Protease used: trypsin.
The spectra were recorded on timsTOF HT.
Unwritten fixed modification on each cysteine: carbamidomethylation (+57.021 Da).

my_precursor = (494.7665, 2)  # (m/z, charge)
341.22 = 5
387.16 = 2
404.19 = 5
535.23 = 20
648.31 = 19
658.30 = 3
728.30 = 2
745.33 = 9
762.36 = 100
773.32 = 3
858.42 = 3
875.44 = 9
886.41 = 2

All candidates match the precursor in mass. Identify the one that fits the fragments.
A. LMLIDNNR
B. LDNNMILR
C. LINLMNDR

Answer C: LINLMNDR. Counting the matched b and y ions gives 1 for A, 1 for B and 6 for C.

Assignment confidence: almost certain, 99%
Peak labels: 404.19 -> y3 +NDR, 535.23 -> y4 +M, 648.31 -> y5 +L, 762.36 -> y6 +N, 875.44 -> y7 +I, 341.22 -> b3 +LIN, 387.16 -> y3-17, 745.33 -> y6-17, 858.42 -> y7-17